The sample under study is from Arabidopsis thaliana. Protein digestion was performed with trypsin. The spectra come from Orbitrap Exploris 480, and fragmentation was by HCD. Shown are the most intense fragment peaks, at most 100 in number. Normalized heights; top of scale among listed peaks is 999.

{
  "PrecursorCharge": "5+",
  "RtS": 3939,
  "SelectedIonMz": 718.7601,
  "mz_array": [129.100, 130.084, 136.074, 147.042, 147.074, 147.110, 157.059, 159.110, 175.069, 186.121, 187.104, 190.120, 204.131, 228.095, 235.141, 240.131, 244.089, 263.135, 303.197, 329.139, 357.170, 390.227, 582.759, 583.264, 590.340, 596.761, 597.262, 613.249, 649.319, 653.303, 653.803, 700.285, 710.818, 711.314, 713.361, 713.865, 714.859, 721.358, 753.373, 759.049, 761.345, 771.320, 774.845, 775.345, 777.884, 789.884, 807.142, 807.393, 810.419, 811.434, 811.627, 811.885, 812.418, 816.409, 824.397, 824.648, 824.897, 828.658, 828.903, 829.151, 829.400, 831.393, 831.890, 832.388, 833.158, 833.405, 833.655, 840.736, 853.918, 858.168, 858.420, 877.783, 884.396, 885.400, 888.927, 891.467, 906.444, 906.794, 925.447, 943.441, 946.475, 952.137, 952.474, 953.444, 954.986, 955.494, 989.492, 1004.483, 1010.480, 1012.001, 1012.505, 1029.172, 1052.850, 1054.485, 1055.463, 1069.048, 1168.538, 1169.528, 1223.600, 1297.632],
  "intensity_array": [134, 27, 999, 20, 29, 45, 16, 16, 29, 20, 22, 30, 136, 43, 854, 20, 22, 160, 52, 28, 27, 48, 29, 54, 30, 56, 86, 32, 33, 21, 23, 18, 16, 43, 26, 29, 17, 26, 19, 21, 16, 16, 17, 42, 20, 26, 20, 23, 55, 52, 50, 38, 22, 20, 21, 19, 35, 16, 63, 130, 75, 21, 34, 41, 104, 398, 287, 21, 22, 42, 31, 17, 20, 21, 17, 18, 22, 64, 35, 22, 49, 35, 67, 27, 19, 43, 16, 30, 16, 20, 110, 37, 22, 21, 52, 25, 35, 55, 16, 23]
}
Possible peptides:
1. YVSSATEHSAIGNHIDQLIEKKNEDGYSLSVGK	highly likely
Modified residues: none
Chemical formula: C155H245N43O55
Mass error: -1.5 ppm
Explained intensity: 47%
Bond coverage: 11 of 32
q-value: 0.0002
Measured neutral mass: 3588.764 Da
What each peak is: y1 at 147.11, y2 at 204.13, y3 at 303.20, y4 at 390.23, y6 at 590.34, y8 at 810.42, y9 at 925.45, y10 at 1054.49, y11 at 1168.54, y18 2+ at 1012.00, b2 at 263.14, y1-H2O at 129.10, y1-NH3 at 130.08, y2-H2O at 186.12, y2-NH3 at 187.10, b18-H2O 2+ at 953.44, b19-NH3 2+ at 1010.48, a2 at 235.14, int(SS-CO) at 147.07, int(SS-H2O) at 157.06, int(SS) at 175.07, int(DQ) at 244.09, int(IDQ) at 357.17, Y immonium at 136.07